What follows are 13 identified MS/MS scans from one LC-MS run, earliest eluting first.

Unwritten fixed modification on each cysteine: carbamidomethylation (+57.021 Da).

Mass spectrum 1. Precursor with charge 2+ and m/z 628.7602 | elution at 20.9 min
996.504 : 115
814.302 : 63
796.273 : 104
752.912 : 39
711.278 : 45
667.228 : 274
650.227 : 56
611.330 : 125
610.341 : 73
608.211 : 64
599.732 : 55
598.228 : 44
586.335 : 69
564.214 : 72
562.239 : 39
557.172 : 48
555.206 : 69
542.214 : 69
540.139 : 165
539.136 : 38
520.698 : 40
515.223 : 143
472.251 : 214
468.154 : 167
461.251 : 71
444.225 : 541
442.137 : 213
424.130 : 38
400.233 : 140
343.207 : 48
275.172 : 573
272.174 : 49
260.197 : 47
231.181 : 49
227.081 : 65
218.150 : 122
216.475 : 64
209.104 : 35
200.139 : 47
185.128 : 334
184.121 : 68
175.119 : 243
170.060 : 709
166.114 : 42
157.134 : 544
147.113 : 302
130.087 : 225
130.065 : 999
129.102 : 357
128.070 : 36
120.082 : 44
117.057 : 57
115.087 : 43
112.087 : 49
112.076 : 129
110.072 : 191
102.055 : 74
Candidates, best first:
#1 ALEGDKEWGAK with an iron(III) ion in place of three protons (+52.911 Da) (unlocalised)	90%
Fragment matches: 102.055 (immonium E), 129.102 (y1-H2O+), 130.087 (y1-NH3+), 147.113 (y1+), 157.134 (a2+), 185.128 (b2+), 200.139 (y2-H2O+), 218.150 (y2+), 275.172 (y3+), 444.225 (y4-NH3+), 461.251 (y4+), 539.136 (b5+), 667.228 (b6+), 796.273 (b7+)

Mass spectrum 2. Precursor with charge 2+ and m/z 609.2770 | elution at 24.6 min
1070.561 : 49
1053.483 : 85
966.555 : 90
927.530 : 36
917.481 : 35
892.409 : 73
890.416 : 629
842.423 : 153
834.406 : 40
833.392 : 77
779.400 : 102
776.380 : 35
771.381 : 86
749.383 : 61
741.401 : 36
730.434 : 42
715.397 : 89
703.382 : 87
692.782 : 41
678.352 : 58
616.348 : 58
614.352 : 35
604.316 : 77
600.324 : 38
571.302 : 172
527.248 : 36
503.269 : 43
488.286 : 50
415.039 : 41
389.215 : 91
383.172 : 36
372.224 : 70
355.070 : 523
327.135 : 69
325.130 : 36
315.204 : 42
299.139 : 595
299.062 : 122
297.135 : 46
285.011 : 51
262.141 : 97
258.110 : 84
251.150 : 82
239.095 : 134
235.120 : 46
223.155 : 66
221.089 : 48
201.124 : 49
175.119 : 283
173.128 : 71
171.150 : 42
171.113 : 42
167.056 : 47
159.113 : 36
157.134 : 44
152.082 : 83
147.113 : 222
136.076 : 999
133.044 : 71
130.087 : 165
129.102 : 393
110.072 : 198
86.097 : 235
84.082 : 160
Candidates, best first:
#1 YYGGCQVVDR as its M+1 isotope	99%
Calculated monoisotopic mass: 1215.5343 Da | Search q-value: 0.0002
Fragment matches: 133.044 (immonium C(cam)), 136.076 (immonium Y), 175.119 (y1+), 299.139 (a2+), 327.135 (b2+), 389.215 (y3+), 488.286 (y4+), 527.248 (y9++), 616.348 (y5+), 776.380 (y6+), 833.392 (y7+), 890.416 (y8+), 1053.483 (y9+)

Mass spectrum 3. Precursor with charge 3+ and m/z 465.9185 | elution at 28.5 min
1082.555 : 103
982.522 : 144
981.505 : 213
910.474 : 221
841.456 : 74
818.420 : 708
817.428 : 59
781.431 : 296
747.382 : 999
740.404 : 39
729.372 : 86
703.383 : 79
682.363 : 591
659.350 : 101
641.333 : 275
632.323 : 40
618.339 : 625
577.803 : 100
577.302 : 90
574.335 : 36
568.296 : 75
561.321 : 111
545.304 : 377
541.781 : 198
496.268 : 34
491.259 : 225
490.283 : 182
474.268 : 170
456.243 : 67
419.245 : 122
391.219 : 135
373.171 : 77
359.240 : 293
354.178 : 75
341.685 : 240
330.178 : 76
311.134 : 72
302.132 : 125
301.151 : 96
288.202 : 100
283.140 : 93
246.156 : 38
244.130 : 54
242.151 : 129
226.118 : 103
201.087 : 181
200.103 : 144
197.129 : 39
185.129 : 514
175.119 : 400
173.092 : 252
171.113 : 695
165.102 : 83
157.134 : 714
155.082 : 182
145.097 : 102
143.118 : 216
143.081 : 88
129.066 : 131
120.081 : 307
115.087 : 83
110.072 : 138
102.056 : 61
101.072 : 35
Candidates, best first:
#1 LGAATAEVHADLAR as its M+1 isotope	99%
Calculated monoisotopic mass: 1393.7314 Da | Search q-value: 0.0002
Fragment matches: 101.072 (GA-CO internal), 102.056 (immonium E), 110.072 (immonium H), 115.087 (AA-CO internal), 129.066 (GA internal), 143.081 (AA internal), 143.118 (a2+), 145.097 (AT-CO internal), 155.082 (AT-H2O internal), 157.134 (LA-CO internal), 171.113 (b2+), 173.092 (AT internal), 175.119 (y1+), 185.129 (LA internal), 200.103 (GAA internal), 201.087 (AE internal), 226.118 (AAT-H2O internal), 242.151 (b3+), 244.130 (AAT internal), 246.156 (y2+), 301.151 (GAAT internal), 302.132 (TAE internal), 341.685 (y6++), 359.240 (y3+), 373.171 (ATAE internal), 391.219 (y7++), 474.268 (y4+), 491.259 (y9++), 541.781 (y10++), 545.304 (y5+), 568.296 (y11-H2O++), 577.302 (y11++), 577.803 (y11++ isotope), 632.323 (y13-H2O++), 641.333 (y13++), 682.363 (y6+), 781.431 (y7+), 910.474 (y8+), 981.505 (y9+), 1082.555 (y10+)

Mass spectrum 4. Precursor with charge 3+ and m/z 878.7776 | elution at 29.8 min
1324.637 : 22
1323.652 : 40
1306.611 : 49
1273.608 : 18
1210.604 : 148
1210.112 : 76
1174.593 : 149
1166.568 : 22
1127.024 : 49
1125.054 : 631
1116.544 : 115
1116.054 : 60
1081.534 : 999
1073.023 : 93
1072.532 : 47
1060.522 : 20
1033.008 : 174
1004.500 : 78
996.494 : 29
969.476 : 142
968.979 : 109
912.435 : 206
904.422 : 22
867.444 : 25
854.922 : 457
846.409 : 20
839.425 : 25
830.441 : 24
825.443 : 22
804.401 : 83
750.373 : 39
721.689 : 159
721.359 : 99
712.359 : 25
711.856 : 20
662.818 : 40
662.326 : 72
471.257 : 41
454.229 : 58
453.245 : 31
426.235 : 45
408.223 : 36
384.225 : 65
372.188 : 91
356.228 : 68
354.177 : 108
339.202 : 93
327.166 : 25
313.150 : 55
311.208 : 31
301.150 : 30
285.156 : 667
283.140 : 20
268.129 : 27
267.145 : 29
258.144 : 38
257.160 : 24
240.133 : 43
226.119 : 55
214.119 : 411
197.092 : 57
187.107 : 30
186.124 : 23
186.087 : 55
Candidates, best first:
#1 VNAVSPGAIDTGQVPTEEAQAHRER as its M+2 isotope	99%
Calculated monoisotopic mass: 2631.3001 Da | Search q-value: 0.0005
Fragment matches: 186.087 (NA internal), 186.124 (a2+), 187.107 (VS internal), 197.092 (b2-NH3+), 214.119 (b2+), 226.119 (PGA internal), 240.133 (AVS-H2O internal), 257.160 (a3+), 258.144 (AVS internal), 267.145 (b3-H2O+), 268.129 (b3-NH3+), 285.156 (b3+), 313.150 (SPGA internal), 339.202 (PGAI internal), 356.228 (a4+), 372.188 (NAVS internal), 384.225 (b4+), 426.235 (QVPT internal), 453.245 (b5-H2O+), 454.229 (b5-NH3+), 471.257 (b5+), 662.326 (y11++), 711.856 (y12++), 712.359 (y12++ isotope), 804.401 (y14++), 846.409 (y15-NH3++), 854.922 (y15++), 867.444 (y7+), 912.435 (y16++), 968.979 (y17++), 969.476 (y17++ isotope), 996.494 (y8+), 1004.500 (y18++), 1033.008 (y19++), 1072.532 (y20-H2O++), 1073.023 (y20-NH3++), 1081.534 (y20++), 1116.054 (y21-H2O++), 1116.544 (y21-NH3++), 1125.054 (y21++), 1174.593 (y22++), 1210.112 (y23++), 1210.604 (b13+), 1306.611 (y11-NH3+), 1323.652 (y11+)

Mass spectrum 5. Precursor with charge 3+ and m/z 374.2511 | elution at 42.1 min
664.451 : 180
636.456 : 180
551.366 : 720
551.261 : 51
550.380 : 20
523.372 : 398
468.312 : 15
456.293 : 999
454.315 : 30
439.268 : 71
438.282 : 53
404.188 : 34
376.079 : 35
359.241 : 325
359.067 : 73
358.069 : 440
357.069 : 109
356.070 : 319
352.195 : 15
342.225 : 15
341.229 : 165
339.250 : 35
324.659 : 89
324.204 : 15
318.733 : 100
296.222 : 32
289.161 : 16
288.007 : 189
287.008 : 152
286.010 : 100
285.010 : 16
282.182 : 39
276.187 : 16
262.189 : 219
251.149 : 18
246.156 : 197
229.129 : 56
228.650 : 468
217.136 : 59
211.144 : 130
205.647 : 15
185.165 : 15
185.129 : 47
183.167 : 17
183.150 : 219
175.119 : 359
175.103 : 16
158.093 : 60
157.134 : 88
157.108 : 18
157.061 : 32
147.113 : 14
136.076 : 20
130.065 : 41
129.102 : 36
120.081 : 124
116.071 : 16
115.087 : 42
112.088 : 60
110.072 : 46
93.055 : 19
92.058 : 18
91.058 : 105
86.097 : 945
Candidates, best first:
#1 ALRPLLPLAR as its M+1 isotope	99%
Calculated monoisotopic mass: 1118.7288 Da | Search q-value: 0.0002
Fragment matches: 86.097 (immonium L/I), 112.088 (immonium R-NH3), 157.108 (y1-H2O+), 157.134 (a2+), 158.093 (y1-NH3+), 175.119 (y1+), 183.150 (PL-CO internal), 185.129 (b2+), 211.144 (PL internal), 228.650 (y4++), 229.129 (y2-NH3+), 246.156 (y2+), 276.187 (b5++), 282.182 (PLA internal), 324.204 (b3-NH3+), 341.229 (b3+), 359.241 (y3+), 438.282 (b4+), 439.268 (y4-NH3+), 456.293 (y4+), 468.312 (y8++), 523.372 (a5+), 551.366 (b5+), 636.456 (a6+), 664.451 (b6+)

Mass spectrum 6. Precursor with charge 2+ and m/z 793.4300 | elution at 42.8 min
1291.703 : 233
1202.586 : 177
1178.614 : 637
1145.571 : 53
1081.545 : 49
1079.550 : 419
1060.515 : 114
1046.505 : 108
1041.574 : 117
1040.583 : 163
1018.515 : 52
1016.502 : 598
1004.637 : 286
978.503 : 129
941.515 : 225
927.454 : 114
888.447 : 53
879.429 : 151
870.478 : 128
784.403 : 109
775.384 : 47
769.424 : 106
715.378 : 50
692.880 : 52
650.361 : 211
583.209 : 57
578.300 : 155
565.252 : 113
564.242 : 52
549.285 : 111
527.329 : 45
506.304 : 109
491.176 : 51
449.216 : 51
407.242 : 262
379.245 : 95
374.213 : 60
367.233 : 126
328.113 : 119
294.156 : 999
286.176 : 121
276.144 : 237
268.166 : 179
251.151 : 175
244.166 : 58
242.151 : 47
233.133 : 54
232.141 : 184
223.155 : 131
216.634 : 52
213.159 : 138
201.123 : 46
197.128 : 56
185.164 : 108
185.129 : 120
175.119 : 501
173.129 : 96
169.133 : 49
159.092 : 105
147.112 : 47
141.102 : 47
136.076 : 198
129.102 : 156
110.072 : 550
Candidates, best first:
#1 GVHIVTVNDYLAQR as its M+1 isotope	99%
Calculated monoisotopic mass: 1583.8420 Da | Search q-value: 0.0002
Fragment matches: 110.072 (immonium H), 129.102 (a2+), 136.076 (immonium Y), 173.129 (VT-CO internal), 175.119 (y1+), 185.129 (LA internal), 185.164 (IV-CO internal), 201.123 (VT internal), 213.159 (IV internal), 223.155 (HI-CO internal), 251.151 (HI internal), 276.144 (b3-H2O+), 294.156 (b3+), 374.213 (y3+), 379.245 (a4+), 407.242 (b4+), 506.304 (b5+), 650.361 (y5+), 784.403 (precursor-NH3++), 879.429 (y7+), 978.503 (y8+), 1079.550 (y9+), 1081.545 (b10-NH3+), 1178.614 (y10+), 1291.703 (y11+)

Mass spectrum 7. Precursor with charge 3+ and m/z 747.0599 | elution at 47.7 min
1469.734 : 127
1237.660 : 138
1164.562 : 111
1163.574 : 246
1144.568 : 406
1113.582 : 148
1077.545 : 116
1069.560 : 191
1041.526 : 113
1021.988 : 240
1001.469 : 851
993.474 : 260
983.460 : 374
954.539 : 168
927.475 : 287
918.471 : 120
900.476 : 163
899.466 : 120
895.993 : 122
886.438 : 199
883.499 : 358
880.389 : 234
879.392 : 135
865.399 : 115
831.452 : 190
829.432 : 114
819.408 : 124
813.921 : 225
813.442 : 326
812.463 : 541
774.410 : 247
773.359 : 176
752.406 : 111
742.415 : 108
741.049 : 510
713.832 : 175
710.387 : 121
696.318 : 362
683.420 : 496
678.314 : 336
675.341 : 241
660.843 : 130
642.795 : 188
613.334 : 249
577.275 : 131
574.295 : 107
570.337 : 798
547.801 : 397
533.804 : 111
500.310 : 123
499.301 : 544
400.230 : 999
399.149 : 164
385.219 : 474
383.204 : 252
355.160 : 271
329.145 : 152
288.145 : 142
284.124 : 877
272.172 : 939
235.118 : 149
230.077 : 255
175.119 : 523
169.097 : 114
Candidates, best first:
#1 RLDLDRPVEPEVIEECLR as its M+1 isotope	99%
Calculated monoisotopic mass: 2237.1474 Da | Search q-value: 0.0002
Fragment matches: 175.119 (y1+), 385.219 (b3+), 547.801 (b9++), 577.275 (y4+), 613.334 (b5+), 660.843 (b11++), 710.387 (b12++), 741.049 (precursor-NH3+++), 752.406 (b6-NH3+), 819.408 (y6+), 831.452 (b14++), 918.471 (y7+), 927.475 (y15++), 1041.526 (y17++), 1144.568 (y9+), 1469.734 (y12+)

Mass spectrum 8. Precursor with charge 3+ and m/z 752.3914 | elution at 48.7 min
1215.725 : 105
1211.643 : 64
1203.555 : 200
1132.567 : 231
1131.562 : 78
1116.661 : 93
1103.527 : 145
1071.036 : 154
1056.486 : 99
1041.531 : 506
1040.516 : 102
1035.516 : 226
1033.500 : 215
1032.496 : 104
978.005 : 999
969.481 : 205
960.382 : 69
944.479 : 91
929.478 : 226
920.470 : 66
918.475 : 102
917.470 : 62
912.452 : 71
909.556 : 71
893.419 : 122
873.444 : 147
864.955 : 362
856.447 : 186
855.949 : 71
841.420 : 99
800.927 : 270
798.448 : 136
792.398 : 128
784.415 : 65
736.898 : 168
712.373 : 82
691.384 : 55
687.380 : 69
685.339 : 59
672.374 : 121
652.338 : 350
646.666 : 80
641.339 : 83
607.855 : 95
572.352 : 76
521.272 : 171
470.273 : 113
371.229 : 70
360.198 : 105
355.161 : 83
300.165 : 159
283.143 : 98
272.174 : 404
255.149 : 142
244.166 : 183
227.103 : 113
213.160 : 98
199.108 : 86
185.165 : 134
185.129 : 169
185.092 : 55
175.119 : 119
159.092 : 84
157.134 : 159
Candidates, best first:
#1 IADPEQQEEFLRPVIEGGAR as its M+1 isotope	99%
Calculated monoisotopic mass: 2253.1390 Da | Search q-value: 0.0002
Fragment matches: 157.134 (a2+), 175.119 (y1+), 185.129 (b2+), 185.165 (VI-CO internal), 199.108 (PE-CO internal), 213.160 (VI internal), 227.103 (PE internal), 355.161 (PEQ internal), 360.198 (y4+), 607.855 (y11++), 652.338 (y17+++), 672.374 (y12++), 736.898 (y13++), 798.448 (y8+), 800.927 (y14++), 855.949 (y15-H2O++), 856.447 (y15-NH3++), 864.955 (y15++), 920.470 (y16-H2O++), 929.478 (y16++), 978.005 (y17++), 1035.516 (y18++), 1040.516 (b19++), 1071.036 (y19++)

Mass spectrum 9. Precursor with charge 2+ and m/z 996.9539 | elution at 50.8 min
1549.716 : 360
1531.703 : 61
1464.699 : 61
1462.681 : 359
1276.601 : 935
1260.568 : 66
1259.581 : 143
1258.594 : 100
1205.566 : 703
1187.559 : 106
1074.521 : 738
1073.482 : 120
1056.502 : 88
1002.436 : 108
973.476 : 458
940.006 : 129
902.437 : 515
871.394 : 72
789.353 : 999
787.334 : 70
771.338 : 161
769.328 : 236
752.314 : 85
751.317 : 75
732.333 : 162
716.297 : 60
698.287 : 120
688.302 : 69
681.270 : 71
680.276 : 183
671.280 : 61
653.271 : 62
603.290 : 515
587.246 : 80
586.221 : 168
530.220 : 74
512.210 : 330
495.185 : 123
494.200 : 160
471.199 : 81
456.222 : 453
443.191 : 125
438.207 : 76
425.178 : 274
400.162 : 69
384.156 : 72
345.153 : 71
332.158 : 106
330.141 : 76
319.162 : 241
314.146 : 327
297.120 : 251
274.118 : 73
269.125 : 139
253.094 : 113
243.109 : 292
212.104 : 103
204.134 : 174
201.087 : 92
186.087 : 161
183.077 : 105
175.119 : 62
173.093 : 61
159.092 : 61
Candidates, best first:
#1 EAGGQSWAMTAIGEFHDGK as its M+1 isotope	99%
Calculated monoisotopic mass: 1990.8843 Da | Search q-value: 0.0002
Fragment matches: 159.092 (immonium W), 173.093 (a2+), 183.077 (b2-H2O+), 186.087 (GQ internal), 201.087 (b2+), 204.134 (y2+), 243.109 (GGQ internal), 253.094 (HD internal), 274.118 (SW internal), 297.120 (b4-H2O+), 314.146 (AGGQ internal), 319.162 (y3+), 330.141 (GGQS internal), 345.153 (SWA internal), 400.162 (FHD internal), 425.178 (b5-H2O+), 438.207 (y4-H2O+), 443.191 (b5+), 456.222 (y4+), 471.199 (GEFH internal), 512.210 (b6-H2O+), 530.220 (b6+), 603.290 (y5+), 688.302 (a7+), 698.287 (b7-H2O+), 716.297 (b7+), 732.333 (y6+), 769.328 (b8-H2O+), 771.338 (y7-H2O+), 787.334 (b8+), 789.353 (y7+), 902.437 (y8+), 973.476 (y9+), 1056.502 (y10-H2O+), 1074.521 (y10+), 1187.559 (y11-H2O+), 1205.566 (y11+), 1258.594 (y12-H2O+), 1259.581 (y12-NH3+), 1260.568 (b13+), 1276.601 (y12+), 1462.681 (y13+), 1531.703 (y14-H2O+), 1549.716 (y14+)

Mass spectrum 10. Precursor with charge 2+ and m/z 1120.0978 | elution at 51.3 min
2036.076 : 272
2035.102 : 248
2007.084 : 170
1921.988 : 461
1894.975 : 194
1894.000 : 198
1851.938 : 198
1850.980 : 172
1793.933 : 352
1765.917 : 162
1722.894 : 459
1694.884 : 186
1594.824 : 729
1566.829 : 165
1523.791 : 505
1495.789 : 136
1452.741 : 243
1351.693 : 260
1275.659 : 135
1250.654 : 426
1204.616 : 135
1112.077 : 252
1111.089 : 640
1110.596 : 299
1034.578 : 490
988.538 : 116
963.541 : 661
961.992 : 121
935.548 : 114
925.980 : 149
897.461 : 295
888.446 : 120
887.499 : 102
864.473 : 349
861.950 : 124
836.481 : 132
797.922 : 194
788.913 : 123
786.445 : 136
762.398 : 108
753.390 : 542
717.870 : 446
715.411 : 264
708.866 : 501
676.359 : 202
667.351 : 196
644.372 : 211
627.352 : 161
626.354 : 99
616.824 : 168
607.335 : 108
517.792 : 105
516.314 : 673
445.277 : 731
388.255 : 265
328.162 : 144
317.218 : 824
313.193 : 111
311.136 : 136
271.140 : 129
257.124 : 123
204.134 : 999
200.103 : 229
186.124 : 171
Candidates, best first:
#1 RGVFFGSIVASETTAAQAGAIGK as its M+1 isotope	99%
Calculated monoisotopic mass: 2237.1804 Da | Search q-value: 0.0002
Fragment matches: 186.124 (y2-H2O+), 200.103 (AQ internal), 204.134 (y2+), 257.124 (QAG internal), 271.140 (AAQ internal), 313.193 (b3+), 317.218 (y3+), 328.162 (AQAG internal), 388.255 (y4+), 445.277 (y5+), 516.314 (y6+), 607.335 (b5+), 616.824 (b12-H2O++), 627.352 (y7-NH3+), 644.372 (y7+), 667.351 (b13-H2O++), 676.359 (b13++), 715.411 (y8+), 717.870 (b14-H2O++), 753.390 (b15-H2O++), 762.398 (b15++), 786.445 (y9+), 788.913 (b16-H2O++), 797.922 (b16++), 836.481 (a8+), 861.950 (b17++), 864.473 (b8+), 887.499 (y10+), 888.446 (b18-H2O++), 897.461 (b18++), 925.980 (b19++), 935.548 (a9+), 963.541 (b9+), 988.538 (y11+), 1034.578 (b10+), 1110.596 (precursor-H2O++), 1111.089 (precursor-NH3++), 1204.616 (y13+), 1250.654 (b12+), 1275.659 (y14+), 1351.693 (b13+), 1452.741 (b14+), 1495.789 (a15+), 1523.791 (b15+), 1566.829 (a16+), 1594.824 (b16+), 1694.884 (a17+), 1722.894 (b17+), 1765.917 (a18+), 1793.933 (b18+), 1921.988 (b20+), 2007.084 (y21-H2O+)

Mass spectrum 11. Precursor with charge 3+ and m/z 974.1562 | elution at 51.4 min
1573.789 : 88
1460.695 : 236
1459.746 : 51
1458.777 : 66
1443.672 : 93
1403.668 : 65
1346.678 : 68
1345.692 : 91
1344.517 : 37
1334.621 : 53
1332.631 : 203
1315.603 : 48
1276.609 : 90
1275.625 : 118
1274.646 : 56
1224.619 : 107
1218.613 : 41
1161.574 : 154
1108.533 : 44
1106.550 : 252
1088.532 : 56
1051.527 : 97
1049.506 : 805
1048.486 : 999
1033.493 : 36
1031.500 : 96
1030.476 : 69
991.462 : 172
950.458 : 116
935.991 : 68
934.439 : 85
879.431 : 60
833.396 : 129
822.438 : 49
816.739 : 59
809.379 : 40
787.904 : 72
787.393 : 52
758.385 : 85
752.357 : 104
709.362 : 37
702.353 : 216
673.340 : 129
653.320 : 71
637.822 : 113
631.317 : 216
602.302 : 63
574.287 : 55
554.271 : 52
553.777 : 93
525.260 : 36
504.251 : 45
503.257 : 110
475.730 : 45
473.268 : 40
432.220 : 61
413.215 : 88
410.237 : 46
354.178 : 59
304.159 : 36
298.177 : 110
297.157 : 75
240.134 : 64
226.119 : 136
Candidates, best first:
#1 TPVPGNSPEAVGPAALGAGNIGGTMAGAAQER as its M+2 isotope	99%
Calculated monoisotopic mass: 2917.4352 Da | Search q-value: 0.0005
Fragment matches: 226.119 (GPA internal), 240.134 (PAA internal), 297.157 (GPAA internal), 298.177 (b3+), 304.159 (y2+), 410.237 (PAALG internal), 432.220 (y3+), 503.257 (y4+), 574.287 (y5+), 631.317 (y6+), 653.320 (b7+), 702.353 (y7+), 787.393 (y17++), 833.396 (y8+), 879.431 (b9+), 934.439 (y9+), 950.458 (b10+), 991.462 (y10+), 1030.476 (y11-H2O+), 1031.500 (b11-H2O+), 1048.486 (y11+), 1088.532 (b12-H2O+), 1106.550 (b12+), 1161.574 (y12+), 1274.646 (b14+), 1275.625 (y13+), 1315.603 (y14-NH3+), 1332.631 (y14+), 1345.692 (b15+), 1403.668 (y15+), 1443.672 (y16-NH3+), 1458.777 (b16+), 1460.695 (y16+), 1573.789 (y17+)

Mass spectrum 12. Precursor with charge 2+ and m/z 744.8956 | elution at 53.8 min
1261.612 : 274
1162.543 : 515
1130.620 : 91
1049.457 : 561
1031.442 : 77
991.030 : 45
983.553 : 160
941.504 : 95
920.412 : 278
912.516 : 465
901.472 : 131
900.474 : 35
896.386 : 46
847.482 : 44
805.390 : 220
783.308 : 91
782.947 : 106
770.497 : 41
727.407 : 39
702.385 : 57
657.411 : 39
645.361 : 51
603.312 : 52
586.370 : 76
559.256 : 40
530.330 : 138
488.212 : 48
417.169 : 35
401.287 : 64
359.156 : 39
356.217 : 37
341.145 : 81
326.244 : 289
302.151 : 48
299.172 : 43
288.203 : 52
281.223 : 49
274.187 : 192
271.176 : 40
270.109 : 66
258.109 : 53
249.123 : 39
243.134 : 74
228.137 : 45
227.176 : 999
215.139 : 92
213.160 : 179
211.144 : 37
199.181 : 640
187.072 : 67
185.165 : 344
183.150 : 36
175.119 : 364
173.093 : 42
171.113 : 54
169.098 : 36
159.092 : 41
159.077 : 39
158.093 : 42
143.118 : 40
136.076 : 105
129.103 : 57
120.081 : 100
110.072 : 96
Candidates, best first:
#1 LLVIEDCDELIR as its M+1 isotope	99%
Calculated monoisotopic mass: 1486.7701 Da | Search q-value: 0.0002
Fragment matches: 158.093 (y1-NH3+), 175.119 (y1+), 185.165 (LV-CO internal), 199.181 (a2+), 213.160 (LV internal), 215.139 (IE-CO internal), 227.176 (b2+), 243.134 (IE internal), 271.176 (y2-NH3+), 288.203 (y2+), 326.244 (b3+), 356.217 (ELI internal), 401.287 (y3+), 530.330 (y4+), 645.361 (y5+), 805.390 (y6+), 920.412 (y7+), 1031.442 (y8-H2O+), 1049.457 (y8+), 1162.543 (y9+), 1261.612 (y10+)

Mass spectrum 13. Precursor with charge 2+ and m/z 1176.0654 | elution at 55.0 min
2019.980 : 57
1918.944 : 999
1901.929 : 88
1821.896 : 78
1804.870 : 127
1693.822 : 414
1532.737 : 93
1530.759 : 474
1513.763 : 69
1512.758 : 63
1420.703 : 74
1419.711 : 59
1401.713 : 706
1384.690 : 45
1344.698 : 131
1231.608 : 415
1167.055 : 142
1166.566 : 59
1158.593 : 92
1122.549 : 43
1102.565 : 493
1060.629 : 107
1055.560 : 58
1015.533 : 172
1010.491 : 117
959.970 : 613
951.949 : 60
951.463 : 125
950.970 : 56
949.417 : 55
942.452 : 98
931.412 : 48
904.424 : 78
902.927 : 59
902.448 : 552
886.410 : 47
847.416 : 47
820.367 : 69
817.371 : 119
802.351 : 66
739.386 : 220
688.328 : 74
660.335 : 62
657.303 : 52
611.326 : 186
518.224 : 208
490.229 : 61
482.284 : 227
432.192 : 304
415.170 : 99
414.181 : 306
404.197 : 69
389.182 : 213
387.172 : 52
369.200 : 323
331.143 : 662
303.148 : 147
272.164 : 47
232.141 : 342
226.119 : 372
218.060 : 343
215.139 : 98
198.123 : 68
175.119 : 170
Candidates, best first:
#1 CGLTPQYEGLESIYQELHGR as its M+1 isotope	99%
Calculated monoisotopic mass: 2349.1059 Da | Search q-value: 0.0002
Fragment matches: 175.119 (y1+), 198.123 (PQ-CO internal), 215.139 (LT internal), 218.060 (b2+), 226.119 (PQ internal), 232.141 (y2+), 303.148 (a3+), 331.143 (b3+), 369.200 (y3+), 389.182 (PQY internal), 404.197 (a4+), 414.181 (b4-H2O+), 432.192 (b4+), 482.284 (y4+), 490.229 (TPQY internal), 518.224 (PQYE internal), 611.326 (y5+), 657.303 (b6+), 688.328 (PQYEGL internal), 739.386 (y6+), 802.351 (b7-H2O+), 820.367 (b7+), 847.416 (y14++), 902.448 (y7+), 902.927 (y15-NH3++), 949.417 (b8+), 950.970 (y16-H2O++), 951.463 (y16-NH3++), 959.970 (y16++), 1010.491 (y17++), 1015.533 (y8+), 1102.565 (y9+), 1166.566 (precursor-H2O++), 1167.055 (precursor-NH3++), 1231.608 (y10+), 1344.698 (y11+), 1384.690 (y12-NH3+), 1401.713 (y12+), 1512.758 (y13-H2O+), 1513.763 (y13-H2O+ isotope), 1530.759 (y13+), 1693.822 (y14+), 1918.944 (y16+), 2019.980 (y17+)

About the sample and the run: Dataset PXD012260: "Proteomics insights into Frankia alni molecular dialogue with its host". The sample was prepared from Frankia alni ACN14a. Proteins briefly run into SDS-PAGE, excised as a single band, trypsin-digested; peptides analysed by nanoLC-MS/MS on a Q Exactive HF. Recorded for this sample: strain: ACN14a. The digest was prepared with trypsin.